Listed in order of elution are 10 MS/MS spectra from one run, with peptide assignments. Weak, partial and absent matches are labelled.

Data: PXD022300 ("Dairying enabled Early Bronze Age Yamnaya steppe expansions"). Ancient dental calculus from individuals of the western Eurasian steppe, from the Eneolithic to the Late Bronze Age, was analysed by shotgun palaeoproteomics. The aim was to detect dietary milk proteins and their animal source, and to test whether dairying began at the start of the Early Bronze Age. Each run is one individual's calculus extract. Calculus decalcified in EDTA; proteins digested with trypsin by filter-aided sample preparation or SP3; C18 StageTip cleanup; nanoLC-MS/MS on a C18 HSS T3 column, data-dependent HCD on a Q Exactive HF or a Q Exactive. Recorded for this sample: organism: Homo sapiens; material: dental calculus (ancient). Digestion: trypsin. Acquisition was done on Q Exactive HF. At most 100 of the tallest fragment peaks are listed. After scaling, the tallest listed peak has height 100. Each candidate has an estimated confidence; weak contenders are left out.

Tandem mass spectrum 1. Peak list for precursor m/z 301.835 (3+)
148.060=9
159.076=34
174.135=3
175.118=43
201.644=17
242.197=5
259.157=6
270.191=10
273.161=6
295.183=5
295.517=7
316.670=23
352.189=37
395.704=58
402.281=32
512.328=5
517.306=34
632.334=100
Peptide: ISADDVKR
P(correct): 99%
Competing matches: none
Modified residues: none; Monoisotopic mass: 902.4821 Da; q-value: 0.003; Order not shown by the fragments: V6-K7
Ion assignments: 175.12 (y1); 402.28 (y3); 201.64 (y3^2+); 517.31 (y4); 259.16 (y4^2+); 632.33 (y5); 316.67 (y5^2+); 352.19 (y6^2+); 395.70 (y7^2+); 159.08 (internal SA)

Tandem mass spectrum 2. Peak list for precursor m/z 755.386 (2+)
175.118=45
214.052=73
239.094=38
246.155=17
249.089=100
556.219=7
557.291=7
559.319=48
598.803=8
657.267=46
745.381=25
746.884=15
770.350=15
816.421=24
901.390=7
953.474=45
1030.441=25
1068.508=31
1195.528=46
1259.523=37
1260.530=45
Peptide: LAEKDHAADLAEAR
P(correct): 99%
Competing matches: none
Modified residues: none; Monoisotopic mass: 1508.7583 Da; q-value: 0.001; Order not shown by the fragments: L1-E3, A8-D9, L10-E12
Ion assignments: 175.12 (y1); 246.16 (y2); 559.32 (y5); 745.38 (y7); 816.42 (y8); 953.47 (y9); 1068.51 (y10); 598.80 (y11^2+); 557.29 (b5)

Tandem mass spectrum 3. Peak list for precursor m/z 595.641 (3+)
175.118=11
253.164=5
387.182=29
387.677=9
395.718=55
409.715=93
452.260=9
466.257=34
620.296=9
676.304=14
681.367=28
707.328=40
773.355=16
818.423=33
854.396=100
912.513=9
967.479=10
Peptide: IRPGQEHIFSASTGER
P(correct): 90%
Competing matches: none
Modified residues: none; Monoisotopic mass: 1783.8965 Da; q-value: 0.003; Order not shown by the fragments: I1-E6, A11-E15
Ion assignments: 175.12 (y1); 620.30 (y6); 707.33 (y7); 854.40 (y8); 967.48 (y9); 681.37 (b6); 818.42 (b7); 409.72 (b7^2+); 466.26 (b8^2+); 253.16 (b2-NH3)

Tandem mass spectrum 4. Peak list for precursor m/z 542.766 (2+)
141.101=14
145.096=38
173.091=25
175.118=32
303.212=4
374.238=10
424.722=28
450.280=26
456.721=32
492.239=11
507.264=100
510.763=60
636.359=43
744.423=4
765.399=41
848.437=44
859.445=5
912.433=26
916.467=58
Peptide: TAM[Oxidation]EWFKR
P(correct): 99%
Competing matches: none
Modified residues: oxidation on M3; Monoisotopic mass: 1083.5172 Da; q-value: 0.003; Order not shown by the fragments: none
Ion assignments: 175.12 (y1); 303.21 (y2); 450.28 (y3); 636.36 (y4); 765.40 (y5); 912.43 (y6); 456.72 (y6^2+); 492.24 (y7^2+); 173.09 (b2); 848.44 (y6-CH4SO); 424.72 (y6-CH4SO^2+); 145.10 (a2); 510.76 (p-CH4SO^2+)

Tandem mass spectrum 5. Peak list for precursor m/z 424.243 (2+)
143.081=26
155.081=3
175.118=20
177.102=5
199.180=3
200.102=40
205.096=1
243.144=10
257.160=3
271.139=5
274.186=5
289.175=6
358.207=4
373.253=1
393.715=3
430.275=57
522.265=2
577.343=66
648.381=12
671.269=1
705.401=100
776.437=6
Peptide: AAGAFGVVR
P(correct): 99%
Competing matches: none
Modified residues: none; Monoisotopic mass: 846.4712 Da; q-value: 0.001; Order not shown by the fragments: none
Ion assignments: 175.12 (y1); 274.19 (y2); 373.25 (y3); 430.28 (y4); 577.34 (y5); 289.18 (y5^2+); 648.38 (y6); 705.40 (y7); 776.44 (y8); 143.08 (b2); 200.10 (b3); 271.14 (b4); 257.16 (y2-NH3); 243.14 (a4); 177.10 (internal FG-CO); 205.10 (internal FG)

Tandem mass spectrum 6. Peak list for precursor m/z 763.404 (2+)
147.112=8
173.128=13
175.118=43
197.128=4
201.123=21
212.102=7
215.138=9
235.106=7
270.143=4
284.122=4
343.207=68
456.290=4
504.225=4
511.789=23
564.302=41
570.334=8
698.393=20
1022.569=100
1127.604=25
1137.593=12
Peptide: LSSTDPNLQNIPAR
P(correct): 99%
Competing matches: none
Modified residues: none; Monoisotopic mass: 1524.7896 Da; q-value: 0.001; Order not shown by the fragments: L1-S2, S3-T4, P6-L8, P12-A13
Ion assignments: 175.12 (y1); 343.21 (y3); 456.29 (y4); 570.33 (y5); 698.39 (y6); 1022.57 (y9); 511.79 (y9^2+); 1137.59 (y10); 201.12 (b2); 504.23 (b5); 270.14 (b3-H2O); 173.13 (a2); 212.10 (internal PN)

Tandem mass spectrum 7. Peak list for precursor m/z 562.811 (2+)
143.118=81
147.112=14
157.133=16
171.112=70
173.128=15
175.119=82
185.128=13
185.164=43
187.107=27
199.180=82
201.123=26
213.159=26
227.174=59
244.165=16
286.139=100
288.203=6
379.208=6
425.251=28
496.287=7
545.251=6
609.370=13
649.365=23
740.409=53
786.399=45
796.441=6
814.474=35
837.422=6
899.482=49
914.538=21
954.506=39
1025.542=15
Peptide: VADVMLAHGIV
P(correct): 99%
Competing matches: none
Modified residues: none; Monoisotopic mass: 1123.6060 Da; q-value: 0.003; Order not shown by the fragments: G9-V11
Ion assignments: 425.25 (y4); 496.29 (y5); 609.37 (y6); 740.41 (y7); 954.51 (y9); 1025.54 (y10); 171.11 (b2); 286.14 (b3); 837.42 (b8); 213.16 (y2-H2O); 143.12 (a2); 157.13 (internal LA-CO); 185.13 (internal LA); 379.21 (internal LAHG)

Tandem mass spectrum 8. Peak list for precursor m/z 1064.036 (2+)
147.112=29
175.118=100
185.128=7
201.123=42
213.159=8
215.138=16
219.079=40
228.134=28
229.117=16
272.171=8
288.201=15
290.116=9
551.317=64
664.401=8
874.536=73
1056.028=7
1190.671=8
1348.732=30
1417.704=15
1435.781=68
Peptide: AM[Oxidation]ASDSISASQSTPIIGTFVK
P(correct): 90%
Competing matches: none
Modified residues: oxidation on M2; Monoisotopic mass: 2126.0565 Da; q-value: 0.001; Order not shown by the fragments: A1-M2, S4-I7, A9-S10, Q11-T13, P14-I15, G17-V20
Ion assignments: 147.11 (y1); 551.32 (y5); 664.40 (y6); 874.54 (y8); 1190.67 (y11); 1348.73 (y13); 1435.78 (y14); 219.08 (b2); 290.12 (b3); 201.12 (internal SI)

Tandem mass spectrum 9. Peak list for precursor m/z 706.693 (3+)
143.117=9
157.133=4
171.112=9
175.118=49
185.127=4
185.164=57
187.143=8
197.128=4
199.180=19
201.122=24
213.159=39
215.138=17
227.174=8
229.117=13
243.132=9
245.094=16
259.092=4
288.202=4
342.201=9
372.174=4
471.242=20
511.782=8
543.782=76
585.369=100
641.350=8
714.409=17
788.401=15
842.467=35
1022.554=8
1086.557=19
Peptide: VIEEIGLYDPM[Oxidation]QEPSLIR
P(correct): 90%
Competing matches: none
Modified residues: oxidation on M11; Monoisotopic mass: 2117.0715 Da; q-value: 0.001; Order not shown by the fragments: V1-I2, I5-G6, L7-D9, P10-M11, P14-L16
Ion assignments: 175.12 (y1); 288.20 (y2); 585.37 (y5); 714.41 (y6); 842.47 (y7); 1086.56 (y9); 543.78 (y9^2+); 213.16 (b2); 342.20 (b3); 471.24 (b4); 641.35 (b6); 1022.55 (y9-CH4SO); 511.78 (y9-CH4SO^2+); 185.16 (a2); 143.12 (internal IG-CO); 171.11 (internal IG); 199.18 (internal LI-CO); 201.12 (internal SL); 215.14 (internal IE-CO); 227.17 (internal LI); 243.13 (internal IE); 245.09 (internal PM[Oxidation]); 259.09 (internal EE); 372.17 (internal IEE)

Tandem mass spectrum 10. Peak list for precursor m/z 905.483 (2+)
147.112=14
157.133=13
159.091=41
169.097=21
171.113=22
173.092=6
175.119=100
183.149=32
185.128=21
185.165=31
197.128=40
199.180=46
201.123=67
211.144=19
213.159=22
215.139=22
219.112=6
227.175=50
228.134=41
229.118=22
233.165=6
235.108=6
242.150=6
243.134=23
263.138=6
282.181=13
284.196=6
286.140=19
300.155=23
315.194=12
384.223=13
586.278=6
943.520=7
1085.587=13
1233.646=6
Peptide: unidentified